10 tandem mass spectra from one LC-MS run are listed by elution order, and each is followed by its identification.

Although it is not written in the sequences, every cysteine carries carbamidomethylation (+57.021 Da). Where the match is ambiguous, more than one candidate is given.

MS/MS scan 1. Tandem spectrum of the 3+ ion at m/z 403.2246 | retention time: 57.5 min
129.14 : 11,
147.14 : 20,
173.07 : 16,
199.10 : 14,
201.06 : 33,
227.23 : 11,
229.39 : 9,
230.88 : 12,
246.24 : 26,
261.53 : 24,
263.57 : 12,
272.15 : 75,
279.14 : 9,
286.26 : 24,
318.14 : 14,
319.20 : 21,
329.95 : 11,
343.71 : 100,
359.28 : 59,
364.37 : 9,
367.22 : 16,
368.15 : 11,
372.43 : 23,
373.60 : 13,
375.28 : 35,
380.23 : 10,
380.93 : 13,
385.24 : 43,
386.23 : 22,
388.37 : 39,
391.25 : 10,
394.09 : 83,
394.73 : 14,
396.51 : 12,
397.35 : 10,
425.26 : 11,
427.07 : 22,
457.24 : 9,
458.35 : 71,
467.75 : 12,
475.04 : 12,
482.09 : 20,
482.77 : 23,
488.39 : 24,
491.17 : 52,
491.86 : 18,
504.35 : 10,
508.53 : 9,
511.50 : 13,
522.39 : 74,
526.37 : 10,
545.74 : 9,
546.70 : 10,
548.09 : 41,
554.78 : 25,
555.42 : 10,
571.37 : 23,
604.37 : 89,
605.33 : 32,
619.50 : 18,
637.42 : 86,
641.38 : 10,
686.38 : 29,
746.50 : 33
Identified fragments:
b6²⁺	343.71
y5	637.42
y4	522.39
b4	458.35
y3	359.28
y8²⁺	491.17
b6	686.38
y2	246.24
y9²⁺	554.78
b5²⁺	286.26
b5	571.37
y5²⁺	319.20
b8²⁺ or y8-H2O²⁺	482.09
y1	147.14
y1-H2O	129.14
b7²⁺	425.26
y4-H2O	504.35
Potential peptides:
  VKDDIDYLVK	99%
Precursor mass error: +2.0 ppm

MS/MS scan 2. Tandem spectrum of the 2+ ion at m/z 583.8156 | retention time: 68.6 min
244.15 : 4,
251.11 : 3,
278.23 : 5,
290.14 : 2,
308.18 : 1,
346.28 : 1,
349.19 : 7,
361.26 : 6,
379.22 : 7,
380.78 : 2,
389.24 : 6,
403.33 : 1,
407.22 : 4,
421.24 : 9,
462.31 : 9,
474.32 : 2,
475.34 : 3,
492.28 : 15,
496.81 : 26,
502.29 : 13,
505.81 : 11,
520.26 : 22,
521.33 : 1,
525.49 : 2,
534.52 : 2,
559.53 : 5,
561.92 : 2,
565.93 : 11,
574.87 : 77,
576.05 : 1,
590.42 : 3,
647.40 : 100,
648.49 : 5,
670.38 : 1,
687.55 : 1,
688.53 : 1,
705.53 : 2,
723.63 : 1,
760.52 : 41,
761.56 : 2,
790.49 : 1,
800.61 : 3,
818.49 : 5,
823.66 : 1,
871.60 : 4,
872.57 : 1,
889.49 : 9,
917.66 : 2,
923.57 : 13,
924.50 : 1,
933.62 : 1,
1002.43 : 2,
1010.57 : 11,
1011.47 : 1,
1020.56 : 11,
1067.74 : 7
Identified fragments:
y6	647.40
prec-H2O²⁺	574.87
y7	760.52
y9-H2O²⁺	496.81
b5	520.26
a5	492.28
b5-H2O	502.29
y8	923.57
y9	1010.57
y9²⁺	505.81
b10	1020.56
y4	462.31
b9	889.49
a4	379.22
y3	349.19
b4-H2O	389.24
y6 M+1	648.49
y2	278.23
b8	818.49
b4	407.22
b3	244.15
b9-H2O	871.60
b8-H2O	800.61
y5	590.42
y10-H2O²⁺	525.49
b10-H2O	1002.43
y7²⁺	380.78
b7	705.53
y7 M+1	761.56
b5 M+1	521.33
y8 M+1	924.50
y9 M+1	1011.47
Potential peptides:
  VGSYIGQLAMK	99%
Precursor mass error: +0.1 ppm

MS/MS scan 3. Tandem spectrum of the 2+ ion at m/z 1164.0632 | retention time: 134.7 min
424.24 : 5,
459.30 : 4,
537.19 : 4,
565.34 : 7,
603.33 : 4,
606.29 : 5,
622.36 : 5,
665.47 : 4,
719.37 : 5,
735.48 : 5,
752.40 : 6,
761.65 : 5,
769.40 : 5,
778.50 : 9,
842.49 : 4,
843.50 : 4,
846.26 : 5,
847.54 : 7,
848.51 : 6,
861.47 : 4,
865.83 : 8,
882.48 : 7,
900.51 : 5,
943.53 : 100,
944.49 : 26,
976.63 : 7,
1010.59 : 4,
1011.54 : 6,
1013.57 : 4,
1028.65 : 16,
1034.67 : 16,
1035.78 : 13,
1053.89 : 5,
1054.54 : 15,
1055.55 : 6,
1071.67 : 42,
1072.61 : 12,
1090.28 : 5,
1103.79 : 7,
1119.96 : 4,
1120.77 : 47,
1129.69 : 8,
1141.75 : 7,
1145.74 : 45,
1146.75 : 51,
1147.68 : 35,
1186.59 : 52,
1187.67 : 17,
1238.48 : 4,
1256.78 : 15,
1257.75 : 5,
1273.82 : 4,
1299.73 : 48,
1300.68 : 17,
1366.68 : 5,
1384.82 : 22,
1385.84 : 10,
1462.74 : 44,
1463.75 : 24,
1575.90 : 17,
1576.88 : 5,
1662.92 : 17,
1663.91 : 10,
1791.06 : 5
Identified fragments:
y8	943.53
y10	1186.59
y11	1299.73
y12	1462.74
y9	1071.67
y8 M+1	944.49
y12 M+1	1463.75
b11	1384.82
y14	1662.92
y11 M+1	1300.68
y10 M+1	1187.67
y13	1575.90
b8	1028.65
b10	1256.78
y9-NH3	1054.54
y9 M+1	1072.61
b11 M+1	1385.84
y14 M+1	1663.91
b7-H2O	847.54
b9	1141.75
b8-NH3	1011.54
b6	752.40
y9-NH3 M+1	1055.55
b3	424.24
b10 M+1	1257.75
y15	1791.06
y13 M+1	1576.88
b6-NH3	735.48
b8-H2O	1010.59
b5	665.47
y5	603.33
Potential peptides:
  FEFLQSLYLDQPNEEGIER	99%
Precursor mass error: +0.0 ppm

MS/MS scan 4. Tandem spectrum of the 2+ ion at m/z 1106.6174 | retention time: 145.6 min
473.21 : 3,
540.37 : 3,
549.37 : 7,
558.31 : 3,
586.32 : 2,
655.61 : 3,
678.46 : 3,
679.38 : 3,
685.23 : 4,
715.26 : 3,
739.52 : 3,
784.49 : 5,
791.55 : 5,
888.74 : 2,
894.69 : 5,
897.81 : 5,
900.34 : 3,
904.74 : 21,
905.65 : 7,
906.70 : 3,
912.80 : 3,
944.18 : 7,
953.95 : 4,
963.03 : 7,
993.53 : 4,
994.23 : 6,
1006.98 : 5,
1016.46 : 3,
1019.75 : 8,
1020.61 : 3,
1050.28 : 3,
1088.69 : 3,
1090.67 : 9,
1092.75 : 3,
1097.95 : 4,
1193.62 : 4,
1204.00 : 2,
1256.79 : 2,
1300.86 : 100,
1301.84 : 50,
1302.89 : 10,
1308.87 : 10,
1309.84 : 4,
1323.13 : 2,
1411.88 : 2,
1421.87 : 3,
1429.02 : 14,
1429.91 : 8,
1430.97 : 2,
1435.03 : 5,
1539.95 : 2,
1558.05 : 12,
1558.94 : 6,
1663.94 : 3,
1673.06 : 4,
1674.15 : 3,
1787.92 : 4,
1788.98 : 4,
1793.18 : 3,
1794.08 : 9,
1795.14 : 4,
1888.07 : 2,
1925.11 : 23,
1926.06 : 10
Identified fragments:
y11	1300.86
y11 M+1	1301.84
b17	1925.11
y7	904.74
y12	1429.02
y13	1558.05
b17 M+1	1926.06
b12	1308.87
b16-NH3	1794.08
y9	1090.67
y12 M+1	1429.91
y8	1019.75
y4	549.37
y16²⁺	944.18
y7 M+1	905.65
y13 M+1	1558.94
b7	784.49
y6	791.55
b12 M+1	1309.84
b16-NH3 M+1	1795.14
y14	1673.06
b16-H2O	1793.18
b15	1663.94
y18²⁺	1050.28
y5	678.46
y8 M+1	1020.61
b5	540.37
b6	655.61
b13	1421.87
y12²⁺	715.26
y14 M+1	1674.15
y13-H2O	1539.95
y12-NH3	1411.88
Potential peptides:
  ILVVDDEKPIADILEFNLR	99%
Precursor mass error: +2.3 ppm

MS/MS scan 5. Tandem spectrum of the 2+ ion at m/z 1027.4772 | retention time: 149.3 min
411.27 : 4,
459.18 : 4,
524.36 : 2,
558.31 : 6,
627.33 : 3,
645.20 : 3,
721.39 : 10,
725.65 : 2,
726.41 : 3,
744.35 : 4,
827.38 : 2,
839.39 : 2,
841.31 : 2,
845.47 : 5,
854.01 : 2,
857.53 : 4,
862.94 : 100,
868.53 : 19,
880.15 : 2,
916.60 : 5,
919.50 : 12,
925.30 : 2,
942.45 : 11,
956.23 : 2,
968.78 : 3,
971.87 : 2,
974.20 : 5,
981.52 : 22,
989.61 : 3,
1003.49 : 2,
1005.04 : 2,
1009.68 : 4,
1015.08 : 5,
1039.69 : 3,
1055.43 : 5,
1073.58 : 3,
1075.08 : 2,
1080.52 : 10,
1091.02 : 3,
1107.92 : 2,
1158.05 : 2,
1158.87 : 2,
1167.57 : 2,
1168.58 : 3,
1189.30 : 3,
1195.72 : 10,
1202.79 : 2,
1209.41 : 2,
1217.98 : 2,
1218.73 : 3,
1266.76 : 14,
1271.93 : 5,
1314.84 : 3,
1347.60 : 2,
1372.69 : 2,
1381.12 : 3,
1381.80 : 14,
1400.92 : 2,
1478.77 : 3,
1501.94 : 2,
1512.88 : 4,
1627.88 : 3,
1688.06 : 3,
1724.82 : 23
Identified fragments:
y14²⁺	862.94
y14	1724.82
y7	981.52
y6	868.53
y11	1381.80
y10	1266.76
y15²⁺	919.50
y5	721.39
y8	1080.52
y9	1195.72
y4	558.31
b10-H2O	1055.43
y12	1512.88
y3	411.27
b11-H2O	1168.58
b10	1073.58
y13	1627.88
a6	645.20
b13-H2O	1478.77
b8-H2O	841.31
Potential peptides:
  ESIPDMDADVLFYFTYK	99%
Precursor mass error: +0.4 ppm

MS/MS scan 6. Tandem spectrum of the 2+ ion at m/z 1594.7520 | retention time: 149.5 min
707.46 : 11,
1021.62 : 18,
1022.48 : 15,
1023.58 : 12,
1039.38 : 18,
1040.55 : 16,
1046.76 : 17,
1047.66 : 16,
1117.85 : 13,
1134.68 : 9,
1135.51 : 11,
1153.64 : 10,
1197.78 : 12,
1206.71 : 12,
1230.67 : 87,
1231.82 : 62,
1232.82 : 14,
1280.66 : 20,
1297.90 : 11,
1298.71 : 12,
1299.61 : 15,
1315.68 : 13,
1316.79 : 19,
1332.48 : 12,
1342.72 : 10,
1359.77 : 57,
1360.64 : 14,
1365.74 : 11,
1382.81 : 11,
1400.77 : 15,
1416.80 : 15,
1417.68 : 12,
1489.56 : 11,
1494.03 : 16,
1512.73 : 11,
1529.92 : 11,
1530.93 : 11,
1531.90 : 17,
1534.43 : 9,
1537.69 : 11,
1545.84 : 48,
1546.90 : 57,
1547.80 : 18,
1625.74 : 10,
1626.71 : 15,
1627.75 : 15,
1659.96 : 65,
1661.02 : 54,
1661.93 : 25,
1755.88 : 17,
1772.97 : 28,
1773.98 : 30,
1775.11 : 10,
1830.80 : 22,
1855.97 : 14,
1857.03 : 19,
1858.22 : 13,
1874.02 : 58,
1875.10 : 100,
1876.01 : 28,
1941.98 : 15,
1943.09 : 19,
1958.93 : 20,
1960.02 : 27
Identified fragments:
y11	1230.67
y15	1659.96
y11 M+1	1231.82
y17	1874.02
y14 M+1	1546.90
y12	1359.77
y15 M+1	1661.02
y14	1545.84
y16 M+1	1773.98
y16	1772.97
b17 M+1	1960.02
b17	1958.93
b17-NH3 M+1	1943.09
b9	1039.38
y16-NH3	1755.88
y9	1046.76
b12	1416.80
b17-NH3	1941.98
y17-H2O	1855.97
y12 M+1	1360.64
b11	1315.68
b11-NH3	1298.71
b12 M+1	1417.68
b10-NH3	1135.51
b13 M+1	1530.93
b13	1529.92
y6	707.46
b13-NH3	1512.73
y12-NH3	1342.72
b14-H2O	1625.74
b10-H2O	1134.68
Potential peptides:
  EDYGIAENFLYTLNGEEPSPIEVEAFNK	90%
Precursor mass error: +0.7 ppm

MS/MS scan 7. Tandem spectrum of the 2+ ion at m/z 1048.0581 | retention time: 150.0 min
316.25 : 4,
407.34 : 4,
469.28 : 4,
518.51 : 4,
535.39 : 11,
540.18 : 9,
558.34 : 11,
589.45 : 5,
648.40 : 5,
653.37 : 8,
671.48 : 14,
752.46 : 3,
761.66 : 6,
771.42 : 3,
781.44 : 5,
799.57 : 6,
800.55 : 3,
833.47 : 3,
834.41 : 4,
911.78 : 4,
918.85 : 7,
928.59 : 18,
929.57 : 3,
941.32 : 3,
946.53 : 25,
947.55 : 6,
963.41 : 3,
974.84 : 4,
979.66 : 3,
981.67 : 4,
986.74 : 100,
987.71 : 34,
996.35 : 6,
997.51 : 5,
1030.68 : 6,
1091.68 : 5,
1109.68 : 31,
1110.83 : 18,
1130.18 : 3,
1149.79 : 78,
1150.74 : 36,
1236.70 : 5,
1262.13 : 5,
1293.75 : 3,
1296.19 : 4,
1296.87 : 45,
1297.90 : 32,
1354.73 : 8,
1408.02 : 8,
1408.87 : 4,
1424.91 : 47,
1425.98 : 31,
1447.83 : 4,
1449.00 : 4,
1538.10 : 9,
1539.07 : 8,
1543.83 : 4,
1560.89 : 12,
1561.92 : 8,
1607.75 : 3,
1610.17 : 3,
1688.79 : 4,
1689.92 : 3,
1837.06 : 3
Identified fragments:
y8	986.74
y9	1149.79
y11	1424.91
y10	1296.87
y9 M+1	1150.74
y8 M+1	987.71
y10 M+1	1297.90
b9	1109.68
y11 M+1	1425.98
b8	946.53
b9 M+1	1110.83
b8-H2O	928.59
b6	671.48
b13	1560.89
b5	558.34
y4	535.39
y12	1538.10
b6-H2O	653.37
y11-NH3	1408.02
b13 M+1	1561.92
y12 M+1	1539.07
b7	799.57
b8 M+1	947.55
y6	761.66
b9-H2O	1091.68
y5	648.40
b7-H2O	781.44
y3	407.34
y4-NH3	518.51
b4-H2O	469.28
b12	1447.83
b12 M+1	1449.00
y11-NH3 M+1	1408.87
b13-NH3	1543.83
b7 M+1	800.55
a7	771.42
Potential peptides:
  EIDEAIQFYPQLIQFLK	99%
Precursor mass error: -1.0 ppm

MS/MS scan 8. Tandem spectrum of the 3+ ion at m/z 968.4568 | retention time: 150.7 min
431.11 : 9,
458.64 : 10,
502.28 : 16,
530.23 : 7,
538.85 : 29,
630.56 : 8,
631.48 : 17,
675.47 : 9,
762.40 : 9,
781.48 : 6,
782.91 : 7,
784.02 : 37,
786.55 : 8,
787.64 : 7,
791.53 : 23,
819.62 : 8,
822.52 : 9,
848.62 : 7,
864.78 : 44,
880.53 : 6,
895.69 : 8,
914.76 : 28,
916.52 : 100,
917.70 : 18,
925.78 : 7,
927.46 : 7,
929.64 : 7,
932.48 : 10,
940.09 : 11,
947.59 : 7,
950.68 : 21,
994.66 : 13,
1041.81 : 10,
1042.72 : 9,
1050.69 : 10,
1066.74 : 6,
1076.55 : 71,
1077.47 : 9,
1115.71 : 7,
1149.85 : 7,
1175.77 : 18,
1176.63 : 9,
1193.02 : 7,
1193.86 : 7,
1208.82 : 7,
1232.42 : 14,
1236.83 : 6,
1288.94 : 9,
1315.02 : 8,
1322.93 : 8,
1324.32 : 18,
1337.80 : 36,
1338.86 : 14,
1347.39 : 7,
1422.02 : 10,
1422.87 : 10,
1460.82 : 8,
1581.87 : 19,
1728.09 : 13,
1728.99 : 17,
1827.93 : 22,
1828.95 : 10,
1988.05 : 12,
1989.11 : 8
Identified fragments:
y9	916.52
y10	1076.55
b14²⁺	864.78
y14²⁺	784.02
b11	1337.80
y10²⁺	538.85
b15²⁺	914.76
b13²⁺	791.53
b15	1827.93
b8	950.68
b13	1581.87
y9 M+1	917.70
y11	1175.77
y6	631.48
b14	1728.99
y5	502.28
b11 M+1	1338.86
b16²⁺	994.66
b16	1988.05
y18²⁺	1041.81
b15 M+1	1828.95
y7	762.40
y10 M+1	1077.47
y11 M+1	1176.63
b6	675.47
b7	822.52
b16 M+1	1989.11
y8	819.62
b10	1208.82
y15²⁺	848.62
Potential peptides:
  LMGLFIFQEEEPFFVCPGMEAGQAR	99%
Precursor mass error: -0.2 ppm

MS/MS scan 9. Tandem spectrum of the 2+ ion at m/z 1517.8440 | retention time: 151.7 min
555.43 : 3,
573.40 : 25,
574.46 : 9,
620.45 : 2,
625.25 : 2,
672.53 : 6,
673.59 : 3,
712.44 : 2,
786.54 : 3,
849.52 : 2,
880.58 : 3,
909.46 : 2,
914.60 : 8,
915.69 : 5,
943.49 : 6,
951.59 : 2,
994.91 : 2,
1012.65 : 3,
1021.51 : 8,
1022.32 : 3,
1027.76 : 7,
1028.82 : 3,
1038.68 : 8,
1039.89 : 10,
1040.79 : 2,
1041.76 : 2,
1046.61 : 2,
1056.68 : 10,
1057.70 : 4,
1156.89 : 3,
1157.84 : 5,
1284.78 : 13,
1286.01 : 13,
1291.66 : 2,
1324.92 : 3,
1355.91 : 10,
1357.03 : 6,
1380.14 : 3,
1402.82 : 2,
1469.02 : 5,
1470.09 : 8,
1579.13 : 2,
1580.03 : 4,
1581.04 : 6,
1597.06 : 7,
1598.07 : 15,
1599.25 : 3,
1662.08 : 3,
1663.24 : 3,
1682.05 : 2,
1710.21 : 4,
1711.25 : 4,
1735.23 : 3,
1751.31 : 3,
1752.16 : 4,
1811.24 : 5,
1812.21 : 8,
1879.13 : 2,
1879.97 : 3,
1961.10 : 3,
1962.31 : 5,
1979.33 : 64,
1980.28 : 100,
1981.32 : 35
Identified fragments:
y19	1979.33
y5	573.40
y12	1284.78
y13	1355.91
b10-NH3	1039.89
b10	1056.68
y5 M+1	574.46
b10-H2O	1038.68
y8	914.60
y15	1597.06
y9	1027.76
y6	672.53
y13 M+1	1357.03
b9	943.49
y14	1469.02
y19-NH3	1962.31
y17	1811.24
b10 M+1	1057.70
y16 M+1	1711.25
y16	1710.21
y15-NH3	1580.03
y10	1156.89
b16-H2O	1662.08
y5-H2O	555.43
y6 M+1	673.59
y19-H2O	1961.10
b19 M+1	1879.97
b16-H2O M+1	1663.24
b10-NH3 M+1	1040.79
b19	1879.13
b7-NH3	712.44
y15-H2O	1579.13
Potential peptides:
  ATTVENLDVIPATIQLAGAEIELVPTISR	90%
Precursor mass error: +4.5 ppm

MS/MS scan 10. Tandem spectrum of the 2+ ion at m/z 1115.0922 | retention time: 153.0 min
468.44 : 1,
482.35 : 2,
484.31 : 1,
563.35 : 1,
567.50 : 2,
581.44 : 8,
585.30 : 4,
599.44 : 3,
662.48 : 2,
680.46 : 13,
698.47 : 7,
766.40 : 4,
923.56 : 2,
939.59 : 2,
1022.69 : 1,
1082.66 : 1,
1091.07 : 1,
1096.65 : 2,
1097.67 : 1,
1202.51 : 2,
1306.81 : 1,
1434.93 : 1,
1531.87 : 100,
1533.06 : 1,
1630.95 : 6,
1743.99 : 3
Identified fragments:
y14	1531.87
b7-H2O	680.46
b6-H2O	581.44
b7	698.47
y15	1630.95
y14²⁺	766.40
b6	599.44
y16	1743.99
y8	923.56
y14 M+1	1533.06
y9	1022.69
b5-H2O	468.44
b13	1306.81
Potential peptides:
  VTITALVPPLAMVWMDAASSR	90%
Precursor mass error: +0.1 ppm

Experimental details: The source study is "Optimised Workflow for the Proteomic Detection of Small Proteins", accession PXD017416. Derived from Bacillus subtilis subsp. subtilis str. 168. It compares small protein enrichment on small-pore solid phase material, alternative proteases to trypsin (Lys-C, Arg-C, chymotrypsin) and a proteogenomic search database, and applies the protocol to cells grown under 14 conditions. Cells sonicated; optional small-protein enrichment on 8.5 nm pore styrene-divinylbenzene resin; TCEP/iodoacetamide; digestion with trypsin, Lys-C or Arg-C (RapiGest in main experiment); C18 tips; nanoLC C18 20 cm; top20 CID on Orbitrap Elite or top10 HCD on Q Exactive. Recorded for this sample: strain: 168 trp+; material: cells; extract: trypsin digest; method: LTQ Orbitrap Elite, CID. Proteolytic enzyme: trypsin. Ion dissociation was performed by CID. Expect fragment mass errors of up to 0.5 m/z.